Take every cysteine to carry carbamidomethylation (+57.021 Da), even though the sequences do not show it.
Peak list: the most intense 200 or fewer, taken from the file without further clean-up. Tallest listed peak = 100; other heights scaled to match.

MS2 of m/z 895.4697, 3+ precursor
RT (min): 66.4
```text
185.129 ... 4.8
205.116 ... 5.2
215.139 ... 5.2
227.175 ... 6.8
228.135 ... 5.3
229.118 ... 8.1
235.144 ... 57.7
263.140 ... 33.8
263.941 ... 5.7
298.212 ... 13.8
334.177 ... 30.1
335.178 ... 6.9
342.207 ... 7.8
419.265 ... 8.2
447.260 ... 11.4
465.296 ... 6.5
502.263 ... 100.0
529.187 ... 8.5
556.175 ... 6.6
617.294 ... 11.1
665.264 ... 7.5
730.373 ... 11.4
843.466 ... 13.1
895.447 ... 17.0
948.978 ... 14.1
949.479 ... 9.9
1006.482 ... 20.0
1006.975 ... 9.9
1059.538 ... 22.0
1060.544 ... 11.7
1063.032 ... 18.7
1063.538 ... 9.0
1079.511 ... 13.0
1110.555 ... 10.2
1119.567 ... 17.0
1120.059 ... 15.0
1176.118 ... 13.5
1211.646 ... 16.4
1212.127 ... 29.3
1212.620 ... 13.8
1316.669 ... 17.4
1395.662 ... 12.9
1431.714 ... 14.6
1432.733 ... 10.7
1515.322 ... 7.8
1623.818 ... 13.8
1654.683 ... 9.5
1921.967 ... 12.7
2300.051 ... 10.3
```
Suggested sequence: YVALLIDTLNHN[Deamidated]GSISELLDPTER
Match probability: 0.95
Theoretical neutral mass: 2683.3705 Da | Mass error: +6.3 ppm | Matched intensity: 73% | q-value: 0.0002 | Source protein: ribose-phosphate diphosphokinase (prs, B0MG66) | Taxon: Anaerostipes caccae
Labelled peaks:
m/z 502.263: y4
m/z 617.294: y5
m/z 730.373: y6
m/z 843.466: y7
m/z 1059.538: y9
m/z 1316.669: y12
m/z 1431.714: y13
m/z 948.978: y17^2
m/z 1006.482: y18^2
m/z 1063.032: y19^2
m/z 1119.567: y20^2
m/z 1176.118: y21^2
m/z 1211.646: y22^2
m/z 263.140: b2
m/z 334.177: b3
m/z 447.260: b4
m/z 1110.555: y20-18^2
m/z 235.144: a2
m/z 419.265: a4
m/z 185.129: AL internal
m/z 215.139: TL internal
m/z 227.175: LL internal
m/z 228.135: LN internal
m/z 229.118: ID internal
m/z 298.212: ALL internal
m/z 335.178: b3 M+1
m/z 949.479: y17^2 M+1
m/z 1006.975: y18^2 M+1
m/z 1060.544: y9 M+1
m/z 1063.538: y19^2 M+1
m/z 1120.059: y20^2 M+1

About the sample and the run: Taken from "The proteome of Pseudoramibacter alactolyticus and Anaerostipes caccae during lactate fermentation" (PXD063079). Species listed for the study: Anaerostipes caccae and Pseudoramibacter alactolyticus. Sample details: material: cells; time: mid-exponential phase. Proteolysis was carried out with trypsin. Instrument: Q Exactive, HCD.